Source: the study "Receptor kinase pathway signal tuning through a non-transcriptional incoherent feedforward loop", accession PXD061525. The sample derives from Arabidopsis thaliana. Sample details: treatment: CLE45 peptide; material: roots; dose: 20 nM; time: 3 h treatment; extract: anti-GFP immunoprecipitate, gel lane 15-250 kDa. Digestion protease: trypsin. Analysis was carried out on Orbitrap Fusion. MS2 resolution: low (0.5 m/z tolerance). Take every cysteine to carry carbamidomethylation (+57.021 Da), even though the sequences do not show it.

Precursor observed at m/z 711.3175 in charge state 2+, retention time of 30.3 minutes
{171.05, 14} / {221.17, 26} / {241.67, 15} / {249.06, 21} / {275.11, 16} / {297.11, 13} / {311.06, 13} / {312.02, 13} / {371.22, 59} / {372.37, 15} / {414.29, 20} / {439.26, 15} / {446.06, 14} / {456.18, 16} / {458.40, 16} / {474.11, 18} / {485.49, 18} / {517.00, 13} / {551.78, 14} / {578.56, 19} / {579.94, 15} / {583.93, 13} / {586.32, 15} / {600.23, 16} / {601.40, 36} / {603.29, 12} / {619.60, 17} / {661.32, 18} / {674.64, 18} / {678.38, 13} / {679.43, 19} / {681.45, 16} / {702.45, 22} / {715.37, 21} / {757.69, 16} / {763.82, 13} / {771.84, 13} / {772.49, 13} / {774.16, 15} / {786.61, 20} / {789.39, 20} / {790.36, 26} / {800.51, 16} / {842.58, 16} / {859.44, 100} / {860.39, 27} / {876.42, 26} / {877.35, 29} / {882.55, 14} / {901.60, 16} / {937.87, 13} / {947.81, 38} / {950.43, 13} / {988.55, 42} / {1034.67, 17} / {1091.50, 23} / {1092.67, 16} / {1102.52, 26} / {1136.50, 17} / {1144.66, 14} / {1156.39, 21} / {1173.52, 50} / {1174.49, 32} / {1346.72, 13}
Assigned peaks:
371.22,y3
600.23,y5
715.37,y6
772.49,y7
859.44,y8
988.55,y9
1102.52,y10
551.78,y10++
1173.52,y11
249.06,b2
221.17,a2
702.45,precursor-H2O++
372.37,y3 M+1
860.39,y8 M+1
1174.49,y11 M+1
Putative peptide: TFANESGDNDPVR [very strong]
Calculated monoisotopic mass: 1420.6219 Da | Intensity explained: 36% | Cleavages seen: 8 of 12 | Observed mass: 1420.620 Da